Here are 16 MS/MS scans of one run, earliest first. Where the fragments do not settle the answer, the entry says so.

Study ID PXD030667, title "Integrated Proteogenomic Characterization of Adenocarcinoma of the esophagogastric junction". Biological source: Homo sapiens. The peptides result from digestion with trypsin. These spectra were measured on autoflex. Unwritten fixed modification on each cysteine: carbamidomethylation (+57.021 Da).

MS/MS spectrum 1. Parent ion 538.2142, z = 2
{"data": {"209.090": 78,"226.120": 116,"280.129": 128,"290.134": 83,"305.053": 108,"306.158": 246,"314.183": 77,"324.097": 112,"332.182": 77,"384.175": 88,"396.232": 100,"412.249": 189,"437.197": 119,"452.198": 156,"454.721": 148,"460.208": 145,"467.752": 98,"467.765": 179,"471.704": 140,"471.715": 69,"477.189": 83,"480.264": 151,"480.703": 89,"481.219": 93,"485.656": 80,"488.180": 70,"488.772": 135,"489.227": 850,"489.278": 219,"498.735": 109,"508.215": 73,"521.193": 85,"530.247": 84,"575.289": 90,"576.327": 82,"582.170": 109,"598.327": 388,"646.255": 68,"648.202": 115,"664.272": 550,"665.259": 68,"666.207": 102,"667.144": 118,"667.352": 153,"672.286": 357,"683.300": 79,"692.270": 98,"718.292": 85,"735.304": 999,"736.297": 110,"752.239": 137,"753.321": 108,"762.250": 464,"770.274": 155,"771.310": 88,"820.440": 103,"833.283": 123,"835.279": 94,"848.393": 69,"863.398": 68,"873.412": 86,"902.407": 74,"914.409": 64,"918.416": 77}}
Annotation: 735.304: y7-H3PO4 | 489.227: precursor-H3PO4++ | 664.272: y6-H3PO4 | 762.250: y6 | 672.286: b7-H3PO4 | 306.158: y2 | 770.274: b7 | 833.283: y7 | 226.120: b2-NH3 | 314.183: b3 | 508.215: y4 | 863.398: y8-H3PO4
Best hit: NKASS[Phospho]SDMR
Conf.: 50%
Could also be: NKAS[Phospho]SSDMR (35%); NKASSS[Phospho]DMR (10%)

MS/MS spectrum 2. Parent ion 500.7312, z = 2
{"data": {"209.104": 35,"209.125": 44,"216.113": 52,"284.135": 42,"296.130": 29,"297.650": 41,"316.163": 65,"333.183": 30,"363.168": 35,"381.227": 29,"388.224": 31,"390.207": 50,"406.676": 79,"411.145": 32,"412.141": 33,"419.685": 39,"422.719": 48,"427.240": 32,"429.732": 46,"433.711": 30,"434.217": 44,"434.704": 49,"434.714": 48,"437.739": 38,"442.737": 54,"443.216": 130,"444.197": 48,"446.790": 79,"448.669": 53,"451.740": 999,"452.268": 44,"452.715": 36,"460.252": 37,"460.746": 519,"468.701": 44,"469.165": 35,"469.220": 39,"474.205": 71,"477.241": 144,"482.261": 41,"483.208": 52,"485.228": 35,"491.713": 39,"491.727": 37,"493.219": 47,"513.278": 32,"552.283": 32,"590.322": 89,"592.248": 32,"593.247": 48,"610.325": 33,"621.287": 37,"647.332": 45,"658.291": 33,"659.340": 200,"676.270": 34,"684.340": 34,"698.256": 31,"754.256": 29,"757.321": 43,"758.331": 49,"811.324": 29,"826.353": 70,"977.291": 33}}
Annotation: 451.740: precursor-H3PO4++ | 659.340: y7-H3PO4 | 477.241: y5 | 590.322: y6 | 826.353: b8 | 316.163: y3-NH3 | 390.207: y4 | 593.247: b5-H2O | 757.321: y7 | 491.727: precursor-H2O++ | 411.145: b3 | 513.278: b5-H3PO4 | 333.183: y3
Best hit: SRS[Phospho]LSGTGR
Conf.: 98%
Could also be: none in contention
Formula: C35H66N15O17P
Stretches of unproven order: S1-R2, T7-G8

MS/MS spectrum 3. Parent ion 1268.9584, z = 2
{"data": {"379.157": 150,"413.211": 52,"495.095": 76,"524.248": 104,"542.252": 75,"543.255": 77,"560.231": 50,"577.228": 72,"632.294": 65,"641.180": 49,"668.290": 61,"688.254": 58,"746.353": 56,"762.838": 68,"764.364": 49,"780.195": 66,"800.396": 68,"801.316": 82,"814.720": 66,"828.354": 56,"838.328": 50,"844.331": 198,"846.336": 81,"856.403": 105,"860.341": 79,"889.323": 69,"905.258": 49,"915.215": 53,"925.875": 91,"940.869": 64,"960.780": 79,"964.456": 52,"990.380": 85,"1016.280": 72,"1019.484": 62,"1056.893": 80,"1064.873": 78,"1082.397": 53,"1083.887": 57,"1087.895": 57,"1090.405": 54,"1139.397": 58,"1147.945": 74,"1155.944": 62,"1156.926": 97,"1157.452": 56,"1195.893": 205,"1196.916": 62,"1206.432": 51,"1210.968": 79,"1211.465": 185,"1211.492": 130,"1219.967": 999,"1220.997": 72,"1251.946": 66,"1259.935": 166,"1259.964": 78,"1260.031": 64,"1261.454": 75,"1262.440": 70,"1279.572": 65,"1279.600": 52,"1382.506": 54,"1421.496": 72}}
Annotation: 1219.967: precursor-H3PO4++ | 1195.893: b19++ | 856.403: y7 | 524.248: y4-H2O | 1259.964: precursor-H2O++ | 542.252: y4 | 1016.280: b8 | 940.869: y15++ | 1019.484: y8 | 1155.944: y19-H3PO4++ | 688.254: b6-H3PO4 | 1139.397: y18++ | 1090.405: y18-H3PO4++ | 1082.397: b18-H3PO4++ | 413.211: y3
Best hit: KMS[Phospho]DDEDDDEEEYGKEEHEK
Conf.: 99%
Could also be: none in contention
Formula: C98H146N25O50PS
Stretches of unproven order: K1-M2, S3-D5, E6-D8, D9-E12, G14-E16, H18-E19

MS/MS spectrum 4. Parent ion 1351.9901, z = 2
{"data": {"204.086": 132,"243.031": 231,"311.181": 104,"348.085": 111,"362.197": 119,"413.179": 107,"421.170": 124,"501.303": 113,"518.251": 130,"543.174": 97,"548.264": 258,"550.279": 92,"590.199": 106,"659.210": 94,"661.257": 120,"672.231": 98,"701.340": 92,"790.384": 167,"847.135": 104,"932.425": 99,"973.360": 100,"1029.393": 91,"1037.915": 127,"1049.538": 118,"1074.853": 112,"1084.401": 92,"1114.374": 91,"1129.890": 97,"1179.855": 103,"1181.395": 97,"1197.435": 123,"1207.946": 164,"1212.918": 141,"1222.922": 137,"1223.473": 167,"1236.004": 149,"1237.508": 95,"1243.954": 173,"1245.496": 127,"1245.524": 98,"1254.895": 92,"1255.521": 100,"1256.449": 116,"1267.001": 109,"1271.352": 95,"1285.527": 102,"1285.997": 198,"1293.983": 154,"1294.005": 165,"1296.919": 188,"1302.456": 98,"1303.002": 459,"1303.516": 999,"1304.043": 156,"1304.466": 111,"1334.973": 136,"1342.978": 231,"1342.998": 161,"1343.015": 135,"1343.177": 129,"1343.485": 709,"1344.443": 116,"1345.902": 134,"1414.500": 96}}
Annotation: 1343.485: precursor-NH3++ | 1303.002: precursor-H3PO4++ | 548.264: y5 | 1243.954: y22++ | 790.384: y7 | 1342.998: precursor-H2O++ | 1212.918: b22-H2O++ | 1037.915: y19-H3PO4++ | 362.197: y3 | 1304.466: b13-H3PO4 | 1029.393: b19-H3PO4++
Best hit: ESGQEGSTDNDDS[Phospho]SS[Phospho]EKELGETNK
Conf.: 25%
Could also be: ESGQEGSTDNDDSS[Phospho]S[Phospho]EKELGETNK (20%); ESGQEGSTDNDDS[Phospho]S[Phospho]SEKELGETNK (15%); ESGQEGS[Phospho]TDNDDSSS[Phospho]EKELGETNK (5%)

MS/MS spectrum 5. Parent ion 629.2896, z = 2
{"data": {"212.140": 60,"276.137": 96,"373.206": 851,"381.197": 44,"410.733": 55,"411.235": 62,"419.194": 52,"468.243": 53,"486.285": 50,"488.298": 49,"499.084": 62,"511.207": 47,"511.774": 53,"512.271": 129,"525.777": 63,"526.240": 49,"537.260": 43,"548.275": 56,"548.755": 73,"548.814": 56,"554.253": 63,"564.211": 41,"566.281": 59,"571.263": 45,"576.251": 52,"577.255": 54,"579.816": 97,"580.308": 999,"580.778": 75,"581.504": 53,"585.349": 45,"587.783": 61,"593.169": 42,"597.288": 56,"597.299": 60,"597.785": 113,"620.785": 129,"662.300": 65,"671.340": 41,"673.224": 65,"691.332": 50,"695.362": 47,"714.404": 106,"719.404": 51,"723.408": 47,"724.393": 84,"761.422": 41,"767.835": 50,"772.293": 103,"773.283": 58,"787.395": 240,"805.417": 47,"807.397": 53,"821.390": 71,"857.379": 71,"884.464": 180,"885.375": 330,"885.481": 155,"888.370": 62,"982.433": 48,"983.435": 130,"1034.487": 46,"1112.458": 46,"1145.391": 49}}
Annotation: 580.308: precursor-H3PO4++ | 373.206: y3 | 885.375: b7 | 787.395: b7-H3PO4 | 884.464: b8-H3PO4 | 620.785: precursor-NH3++ | 714.404: y6 | 772.293: b6 | 276.137: b2 | 857.379: a7 | 673.224: b5 | 212.140: b2-CH4SO | 597.288: precursor-CH4SO++ | 486.285: y4 | 982.433: b8 | 585.349: y5
Best hit: M[Oxidation]KS[Phospho]TEVLPEK
Conf.: 85%
Could also be: M[Oxidation]KST[Phospho]EVLPEK (15%)
Formula: C50H89N12O21PS
Stretches of unproven order: M1-K2, S3-T4, E9-K10

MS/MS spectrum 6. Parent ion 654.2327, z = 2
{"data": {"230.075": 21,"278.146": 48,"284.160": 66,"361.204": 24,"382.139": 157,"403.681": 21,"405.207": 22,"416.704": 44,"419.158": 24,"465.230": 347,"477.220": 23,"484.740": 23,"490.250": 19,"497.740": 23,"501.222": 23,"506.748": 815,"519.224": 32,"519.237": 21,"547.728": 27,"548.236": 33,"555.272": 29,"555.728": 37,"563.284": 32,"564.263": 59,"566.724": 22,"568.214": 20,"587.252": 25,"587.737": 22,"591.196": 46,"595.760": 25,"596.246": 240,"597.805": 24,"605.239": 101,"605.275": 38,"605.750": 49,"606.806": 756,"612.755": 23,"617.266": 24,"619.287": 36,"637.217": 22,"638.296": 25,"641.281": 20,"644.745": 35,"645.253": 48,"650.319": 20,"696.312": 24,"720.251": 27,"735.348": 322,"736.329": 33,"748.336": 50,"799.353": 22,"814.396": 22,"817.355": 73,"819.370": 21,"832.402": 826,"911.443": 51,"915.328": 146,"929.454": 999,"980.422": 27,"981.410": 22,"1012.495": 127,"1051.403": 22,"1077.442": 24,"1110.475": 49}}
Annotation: 915.328: y7 | 605.239: precursor-H3PO4++ | 817.355: y7-H3PO4 | 748.336: y6 | 591.196: b6-H3PO4 | 619.287: y5 | 519.224: y9-H3PO4++ | 720.251: b7-H3PO4 | 980.422: y8-H3PO4 | 547.728: y10-H3PO4++ | 361.204: y3 | 230.075: b3 | 568.214: y9++ | 490.250: y4
Best hit: DGGYS[Phospho]EEEDVK
Conf.: 90%
Could also be: none in contention
Formula: C50H75N12O27P
Stretches of unproven order: D1-G2, D9-K11

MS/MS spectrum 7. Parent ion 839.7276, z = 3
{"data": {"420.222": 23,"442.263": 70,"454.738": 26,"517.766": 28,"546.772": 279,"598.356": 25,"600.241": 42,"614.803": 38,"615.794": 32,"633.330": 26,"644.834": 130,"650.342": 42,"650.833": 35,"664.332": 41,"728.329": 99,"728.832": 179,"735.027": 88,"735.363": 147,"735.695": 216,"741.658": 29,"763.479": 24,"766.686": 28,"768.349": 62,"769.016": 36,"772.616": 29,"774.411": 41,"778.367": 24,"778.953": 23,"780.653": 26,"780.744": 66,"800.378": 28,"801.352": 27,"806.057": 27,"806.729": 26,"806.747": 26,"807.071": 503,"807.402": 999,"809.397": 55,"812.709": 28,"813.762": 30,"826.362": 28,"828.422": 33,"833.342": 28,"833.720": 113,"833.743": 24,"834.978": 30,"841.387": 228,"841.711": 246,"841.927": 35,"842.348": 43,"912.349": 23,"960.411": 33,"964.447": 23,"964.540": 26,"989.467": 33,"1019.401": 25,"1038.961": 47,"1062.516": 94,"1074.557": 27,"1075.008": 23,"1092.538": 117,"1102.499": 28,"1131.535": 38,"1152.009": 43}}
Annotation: 807.402: precursor-H3PO4+++ 13C | 807.071: precursor-H3PO4+++ | 546.772: y10++ | 644.834: y12++ | 1092.538: y10 | 833.720: precursor-H2O+++ | 728.329: y13++ | 1062.516: b10 | 442.263: y4 | 768.349: y21+++ | 1152.009: y21++ | 664.332: b13-H3PO4++ | 1131.535: b11-H3PO4 | 614.803: b12-H3PO4++ | 989.467: b19-H3PO4++ | 960.411: y17++ | 964.540: b10-H3PO4 | 598.356: b6
Best hit: TLTGPKS[Phospho]PTVS[Phospho]PVPSHNQSPPTK
Conf.: 85%
Could also be: none in contention
Formula: C103H171N29O40P2
Stretches of unproven order: T1-L2, T3-K6, S7-V10, P12-V13, P14-S19, P20-K23

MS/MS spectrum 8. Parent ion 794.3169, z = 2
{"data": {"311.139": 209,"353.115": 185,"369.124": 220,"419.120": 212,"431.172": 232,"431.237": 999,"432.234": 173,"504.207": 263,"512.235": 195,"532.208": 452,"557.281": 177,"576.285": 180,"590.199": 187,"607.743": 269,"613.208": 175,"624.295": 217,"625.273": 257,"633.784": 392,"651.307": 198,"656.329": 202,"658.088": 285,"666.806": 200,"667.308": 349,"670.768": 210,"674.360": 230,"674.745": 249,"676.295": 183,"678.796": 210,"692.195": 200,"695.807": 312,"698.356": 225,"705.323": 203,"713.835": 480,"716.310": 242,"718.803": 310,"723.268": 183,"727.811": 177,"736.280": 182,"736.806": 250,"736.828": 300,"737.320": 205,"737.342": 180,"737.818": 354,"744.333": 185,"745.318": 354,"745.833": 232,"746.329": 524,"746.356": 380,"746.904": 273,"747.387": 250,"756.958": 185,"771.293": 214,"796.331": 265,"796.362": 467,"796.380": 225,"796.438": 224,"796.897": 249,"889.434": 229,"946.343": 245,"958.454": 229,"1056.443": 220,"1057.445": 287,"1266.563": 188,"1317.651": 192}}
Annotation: 431.237: y3 | 532.208: b4 | 633.784: y10-NH3++ | 745.318: precursor-H3PO4++ | 1057.445: y8 13C | 946.343: b8-H3PO4 | 889.434: y7 | 958.454: y8-H3PO4 | 1056.443: y8 | 419.120: b3 | 656.329: y5-NH3
Best hit: [Acetyl]-M[Oxidation]DNLS[Phospho]SEEIQQR
Conf.: 80%
Could also be: [Acetyl]-M[Oxidation]DNLSS[Phospho]EEIQQR (10%)

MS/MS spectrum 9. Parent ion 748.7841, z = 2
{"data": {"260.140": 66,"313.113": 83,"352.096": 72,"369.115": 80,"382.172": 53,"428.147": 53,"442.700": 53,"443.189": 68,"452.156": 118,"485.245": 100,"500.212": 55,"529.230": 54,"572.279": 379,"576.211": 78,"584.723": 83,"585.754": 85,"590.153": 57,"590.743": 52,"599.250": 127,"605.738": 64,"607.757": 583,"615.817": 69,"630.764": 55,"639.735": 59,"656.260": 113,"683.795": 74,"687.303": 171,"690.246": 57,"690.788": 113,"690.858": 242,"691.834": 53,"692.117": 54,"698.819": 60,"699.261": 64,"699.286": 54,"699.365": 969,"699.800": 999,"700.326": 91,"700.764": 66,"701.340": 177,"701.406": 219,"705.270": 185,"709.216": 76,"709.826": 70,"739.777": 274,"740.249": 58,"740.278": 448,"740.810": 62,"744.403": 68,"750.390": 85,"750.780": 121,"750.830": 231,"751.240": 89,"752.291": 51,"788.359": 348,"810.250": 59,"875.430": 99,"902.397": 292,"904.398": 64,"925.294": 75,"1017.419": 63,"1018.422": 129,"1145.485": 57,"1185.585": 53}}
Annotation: 699.800: precursor-H3PO4++ | 607.757: y10-H3PO4++ | 740.278: precursor-NH3++ | 572.279: y4 | 788.359: y6 | 902.397: y7 | 739.777: precursor-H2O++ | 705.270: y11++ | 687.303: y5 | 485.245: y3 | 709.216: b6 | 925.294: b8 | 352.096: b3 | 443.189: y7-NH3++ | 1017.419: y8 | 810.250: b7 | 1145.485: y9 | 500.212: y8-H2O++ | 442.700: y7-H2O++ | 382.172: b4-H3PO4
Best hit: SPS[Phospho]QDNTDSYFR
Conf.: 90%
Could also be: S[Phospho]PSQDNTDSYFR (10%)
Formula: C59H86N17O27P
Stretches of unproven order: P2-S3, Y10-R12

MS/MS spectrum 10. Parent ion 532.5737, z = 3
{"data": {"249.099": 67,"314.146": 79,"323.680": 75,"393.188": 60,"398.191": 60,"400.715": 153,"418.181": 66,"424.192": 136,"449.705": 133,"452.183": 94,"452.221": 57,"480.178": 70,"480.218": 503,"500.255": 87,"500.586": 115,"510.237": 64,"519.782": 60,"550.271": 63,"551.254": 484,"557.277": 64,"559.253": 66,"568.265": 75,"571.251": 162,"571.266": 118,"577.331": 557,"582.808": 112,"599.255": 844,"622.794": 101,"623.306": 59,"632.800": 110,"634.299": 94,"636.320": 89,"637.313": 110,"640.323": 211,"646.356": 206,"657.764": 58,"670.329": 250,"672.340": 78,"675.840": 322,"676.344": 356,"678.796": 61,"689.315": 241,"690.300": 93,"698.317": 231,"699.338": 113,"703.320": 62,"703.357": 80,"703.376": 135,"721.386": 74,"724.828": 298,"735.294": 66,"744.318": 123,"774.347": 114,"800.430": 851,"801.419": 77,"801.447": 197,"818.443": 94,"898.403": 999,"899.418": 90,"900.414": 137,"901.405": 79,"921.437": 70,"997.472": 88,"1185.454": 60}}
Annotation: 898.403: y8 | 800.430: y8-H3PO4 | 599.255: b5 | 577.331: y5 | 480.218: int DQHV | 676.344: y13-H3PO4++ 13C | 675.840: y13-H3PO4++ | 724.828: y13++ | 670.329: a6 | 689.315: y12++ | 698.317: b6 | 640.323: y12-H3PO4++ | 646.356: y6-H3PO4 | 400.715: y8-H3PO4++ | 703.376: y7-H3PO4 | 449.705: y8++ | 582.808: y11-H3PO4++ | 622.794: y11-H2O++ | 452.183: int ADQH | 997.472: y9 | 323.680: y6-H3PO4++ | 559.253: y10-NH3++ | 398.191: b7++
Best hit: FADQHVPGS[Phospho]PFSVK
Conf.: 99%
Could also be: none in contention
Formula: C70H103N18O23P
Stretches of unproven order: D3-H5, G8-S9, P10-K14

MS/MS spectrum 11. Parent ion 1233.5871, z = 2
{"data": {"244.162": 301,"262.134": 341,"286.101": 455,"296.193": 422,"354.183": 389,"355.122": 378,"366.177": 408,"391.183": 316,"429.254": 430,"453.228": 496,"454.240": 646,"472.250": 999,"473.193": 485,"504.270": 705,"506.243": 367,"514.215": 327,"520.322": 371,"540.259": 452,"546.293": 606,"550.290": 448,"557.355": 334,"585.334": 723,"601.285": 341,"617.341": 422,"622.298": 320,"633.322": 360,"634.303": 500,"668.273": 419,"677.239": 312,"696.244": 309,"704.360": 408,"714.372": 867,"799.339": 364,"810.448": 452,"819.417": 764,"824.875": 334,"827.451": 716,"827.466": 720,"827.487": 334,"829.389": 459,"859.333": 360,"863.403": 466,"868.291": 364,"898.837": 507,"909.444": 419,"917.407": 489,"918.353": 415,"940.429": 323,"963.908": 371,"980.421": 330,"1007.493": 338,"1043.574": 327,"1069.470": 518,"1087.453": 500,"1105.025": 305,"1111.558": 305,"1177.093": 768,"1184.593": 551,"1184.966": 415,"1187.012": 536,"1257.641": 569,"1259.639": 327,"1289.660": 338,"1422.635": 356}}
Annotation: 472.250: b4 | 714.372: b6 | 585.334: b5 | 827.466: b7 | 504.270: y4 | 454.240: b4-H2O | 1257.641: y11 | 1184.593: precursor-H3PO4++ | 810.448: b7-NH3 | 617.341: y5 | 824.875: b14++ | 391.183: y3 | 1111.558: b10-H3PO4
Best hit: KNTQIELQSS[Phospho]PDVQNSLLEDK
Conf.: 60%
Could also be: KNTQIELQS[Phospho]SPDVQNSLLEDK (30%)

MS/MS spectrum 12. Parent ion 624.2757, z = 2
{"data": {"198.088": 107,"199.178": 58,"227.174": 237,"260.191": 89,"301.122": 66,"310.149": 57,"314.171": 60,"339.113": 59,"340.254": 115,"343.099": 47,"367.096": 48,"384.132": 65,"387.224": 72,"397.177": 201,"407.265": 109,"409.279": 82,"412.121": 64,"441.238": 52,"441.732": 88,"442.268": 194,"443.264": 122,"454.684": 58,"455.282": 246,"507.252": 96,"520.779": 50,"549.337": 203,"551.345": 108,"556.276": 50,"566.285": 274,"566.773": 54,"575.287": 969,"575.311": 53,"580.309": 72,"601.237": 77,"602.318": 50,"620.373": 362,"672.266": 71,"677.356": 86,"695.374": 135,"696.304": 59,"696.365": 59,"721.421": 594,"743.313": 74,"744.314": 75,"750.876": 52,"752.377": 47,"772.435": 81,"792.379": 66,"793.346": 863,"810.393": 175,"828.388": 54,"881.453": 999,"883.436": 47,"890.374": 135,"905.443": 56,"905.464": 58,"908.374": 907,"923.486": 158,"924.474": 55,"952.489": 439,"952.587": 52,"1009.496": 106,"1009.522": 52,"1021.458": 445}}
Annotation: 881.453: y8 | 575.287: precursor-H3PO4++ | 721.421: y7 | 952.489: y9 | 620.373: y6 | 549.337: y5 | 890.374: b10-H3PO4 | 407.265: y3 | 198.088: b3-H3PO4 | 601.237: b7-H3PO4 | 743.313: b9-H3PO4 | 672.266: b8-H3PO4 | 1009.522: y10 | 367.096: b4
Best hit: S[Phospho]AGACTAAAFLK
Conf.: 99%
Could also be: none in contention
Formula: C50H83N14O19PS
Stretches of unproven order: S1-A2, F10-K12

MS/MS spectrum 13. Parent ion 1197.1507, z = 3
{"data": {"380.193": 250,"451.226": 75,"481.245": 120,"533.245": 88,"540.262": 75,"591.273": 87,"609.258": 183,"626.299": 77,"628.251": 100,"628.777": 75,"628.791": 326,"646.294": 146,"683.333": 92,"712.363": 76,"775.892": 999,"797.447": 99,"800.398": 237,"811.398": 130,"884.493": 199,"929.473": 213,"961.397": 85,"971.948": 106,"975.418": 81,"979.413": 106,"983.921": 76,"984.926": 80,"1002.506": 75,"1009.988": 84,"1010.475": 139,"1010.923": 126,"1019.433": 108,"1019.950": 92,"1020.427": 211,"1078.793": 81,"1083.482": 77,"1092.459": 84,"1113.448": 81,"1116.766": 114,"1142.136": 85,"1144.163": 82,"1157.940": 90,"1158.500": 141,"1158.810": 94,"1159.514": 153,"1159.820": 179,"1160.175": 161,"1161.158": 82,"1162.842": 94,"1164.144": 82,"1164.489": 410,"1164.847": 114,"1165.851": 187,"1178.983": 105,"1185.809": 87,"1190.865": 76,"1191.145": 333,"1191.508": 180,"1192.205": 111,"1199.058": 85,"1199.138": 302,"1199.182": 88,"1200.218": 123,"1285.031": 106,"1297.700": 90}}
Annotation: 1164.489: precursor-H3PO4+++ | 1191.145: precursor-H2O+++ | 628.791: y11++ | 380.193: b3 | 1159.514: y10 | 646.294: y5 | 481.245: b4 | 1157.940: y20++ | 626.299: b5-H2O
Best hit: IEHTYTGGVDSDLGEAMS[Phospho]DCDPDGPLMCHTTK
Conf.: 30%
Could also be: IEHTYTGGVDS[Phospho]DLGEAMSDCDPDGPLMCHTTK (15%); IEHTYT[Phospho]GGVDSDLGEAMSDCDPDGPLMCHTTK (10%)

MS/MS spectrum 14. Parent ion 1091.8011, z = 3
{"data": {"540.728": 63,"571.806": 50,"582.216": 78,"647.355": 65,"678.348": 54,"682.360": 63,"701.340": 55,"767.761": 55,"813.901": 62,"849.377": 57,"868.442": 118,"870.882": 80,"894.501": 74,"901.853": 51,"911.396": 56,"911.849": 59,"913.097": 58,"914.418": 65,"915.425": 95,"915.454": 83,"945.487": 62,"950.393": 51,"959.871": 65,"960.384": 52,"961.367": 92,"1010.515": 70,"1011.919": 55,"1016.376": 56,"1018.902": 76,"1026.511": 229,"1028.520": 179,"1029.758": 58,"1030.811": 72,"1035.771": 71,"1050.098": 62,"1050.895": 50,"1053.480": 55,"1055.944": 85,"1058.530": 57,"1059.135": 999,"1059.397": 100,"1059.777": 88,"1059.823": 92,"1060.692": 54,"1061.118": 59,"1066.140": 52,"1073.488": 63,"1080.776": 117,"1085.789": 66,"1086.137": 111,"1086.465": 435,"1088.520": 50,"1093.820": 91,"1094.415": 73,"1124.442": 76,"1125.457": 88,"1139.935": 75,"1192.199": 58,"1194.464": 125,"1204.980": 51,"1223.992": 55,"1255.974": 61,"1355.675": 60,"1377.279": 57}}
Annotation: 1059.135: precursor-H3PO4+++ | 1026.511: y8 | 1194.464: y19++ | 868.442: y6 | 1086.137: precursor-NH3+++ | 1059.397: b18-NH3++ | 1124.442: b19++ | 1085.789: precursor-H2O+++ | 914.418: y15++ | 959.871: b16++ | 682.360: y5 | 1355.675: y11 | 678.348: y11++
Best hit: AVQQHQHGY[Phospho]DSDEEVDSELGTWEHQLR
Conf.: 35%
Could also be: AVQQHQHGYDS[Phospho]DEEVDSELGTWEHQLR (20%)

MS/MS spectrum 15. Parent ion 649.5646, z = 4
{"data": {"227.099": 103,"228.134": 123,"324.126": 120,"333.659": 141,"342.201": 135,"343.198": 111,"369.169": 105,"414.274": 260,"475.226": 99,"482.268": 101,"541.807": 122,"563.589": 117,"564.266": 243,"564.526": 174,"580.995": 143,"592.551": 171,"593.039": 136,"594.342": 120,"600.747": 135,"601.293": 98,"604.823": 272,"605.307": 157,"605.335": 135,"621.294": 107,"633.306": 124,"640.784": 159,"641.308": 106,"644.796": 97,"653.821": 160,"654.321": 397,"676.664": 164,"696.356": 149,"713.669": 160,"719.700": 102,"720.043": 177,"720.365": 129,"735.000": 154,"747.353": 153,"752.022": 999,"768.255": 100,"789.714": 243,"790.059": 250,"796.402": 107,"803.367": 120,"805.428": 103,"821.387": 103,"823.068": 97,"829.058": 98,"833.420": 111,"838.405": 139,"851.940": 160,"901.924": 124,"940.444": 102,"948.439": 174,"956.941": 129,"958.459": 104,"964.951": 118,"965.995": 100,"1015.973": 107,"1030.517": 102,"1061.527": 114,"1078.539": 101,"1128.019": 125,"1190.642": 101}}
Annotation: 752.022: y19+++ | 604.823: y11-H3PO4++ | 414.274: y4 | 564.266: y19++++ | 789.714: y20+++ | 676.664: y17+++ | 653.821: y11++ | 851.940: y15-H3PO4++ | 696.356: int PEVQIE | 838.405: y7 | 342.201: b3 | 964.951: y16++ | 621.294: y21++++ | 821.387: y7-NH3 | 1078.539: y19-H3PO4++ | 475.226: y8-H2O++
Best hit: IDLPEVQIEHDPELEKES[Phospho]PGLK
Conf.: 90%
Could also be: none in contention
Formula: C111H180N27O42P
Stretches of unproven order: P4-E5, Q7-D11, P12-E15, K16-S18, P19-K22

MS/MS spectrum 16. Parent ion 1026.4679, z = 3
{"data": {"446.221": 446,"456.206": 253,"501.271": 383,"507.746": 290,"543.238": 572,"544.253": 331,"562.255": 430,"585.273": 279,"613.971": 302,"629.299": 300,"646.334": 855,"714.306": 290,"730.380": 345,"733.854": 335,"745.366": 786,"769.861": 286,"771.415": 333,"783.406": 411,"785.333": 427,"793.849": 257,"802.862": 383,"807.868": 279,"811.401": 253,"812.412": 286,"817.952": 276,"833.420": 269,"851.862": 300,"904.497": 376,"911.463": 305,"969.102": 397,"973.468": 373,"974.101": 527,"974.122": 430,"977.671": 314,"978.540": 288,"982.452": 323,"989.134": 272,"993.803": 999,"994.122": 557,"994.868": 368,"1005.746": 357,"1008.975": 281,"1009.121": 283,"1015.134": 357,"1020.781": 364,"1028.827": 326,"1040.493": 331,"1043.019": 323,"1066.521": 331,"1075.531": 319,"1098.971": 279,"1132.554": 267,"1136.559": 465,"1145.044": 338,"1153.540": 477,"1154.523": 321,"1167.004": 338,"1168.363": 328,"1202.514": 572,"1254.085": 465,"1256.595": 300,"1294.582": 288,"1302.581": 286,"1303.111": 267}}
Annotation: 993.803: precursor-H3PO4+++ | 745.366: b8 | 543.238: b6-H2O | 1202.514: y21++ | 1153.540: y21-H3PO4++ | 904.497: y8 | 1020.781: precursor-NH3+++ | 1167.004: y20++ | 1302.581: y23++ | 456.206: b5-H2O
Best hit: ASSDLSIASSEEDKLS[Phospho]QNACILESVSEK
Conf.: 35%
Could also be: ASSDLSIASSEEDKLSQNACILES[Phospho]VSEK (10%); ASSDLSIASS[Phospho]EEDKLSQNACILESVSEK (10%)